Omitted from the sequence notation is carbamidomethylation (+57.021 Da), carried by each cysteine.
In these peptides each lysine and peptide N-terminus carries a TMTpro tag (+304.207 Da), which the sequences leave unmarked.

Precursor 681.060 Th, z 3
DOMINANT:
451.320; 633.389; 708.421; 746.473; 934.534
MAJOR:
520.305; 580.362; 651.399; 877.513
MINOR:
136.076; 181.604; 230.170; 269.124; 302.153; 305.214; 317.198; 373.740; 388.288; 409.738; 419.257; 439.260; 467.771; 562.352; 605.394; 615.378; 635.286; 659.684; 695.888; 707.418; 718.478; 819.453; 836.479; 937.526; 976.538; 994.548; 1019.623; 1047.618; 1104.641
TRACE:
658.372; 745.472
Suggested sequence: NTLIMGLGTQGAEK, high, 99%
Molecular formula: C76[13C]14H155N19[15N]4O27S
Calculated monoisotopic mass: 2040.1535 Da
Matched intensity: 86%
Bond coverage: 13 of 13
Protein match: E3 ubiquitin-protein ligase MIB1 (Mib1, Q80SY4)
Organism: Mus musculus
Precursor neutral mass: 2040.158 Da
Ion assignments:
- 302.153: int. IMG
- 305.214: whole tag
- 317.198: y3-18^2
- 409.738: y5-18^2
- 419.257: b1
- 451.320: y1
- 520.305: b2
- 562.352: y2-18
- 580.362: y2
- 605.394: a3
- 615.378: b3-18
- 633.389: b3
- 651.399: y3
- 695.888: y11-18^2
- 708.421: y4
- 718.478: a4
- 746.473: b4
- 819.453: y5-17
- 836.479: y5
- 877.513: b5
- 934.534: b6
- 937.526: y6
- 976.538: y7-18
- 994.548: y7
- 1019.623: a7
- 1047.618: b7
- 1104.641: b8

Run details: The analysed material came from Mus musculus. Experimental condition: multiplex: pooled TMTpro-16plex channels of mixed experimental conditions. The proteins had been digested by trypsin. These are HCD spectra acquired on Orbitrap Eclipse.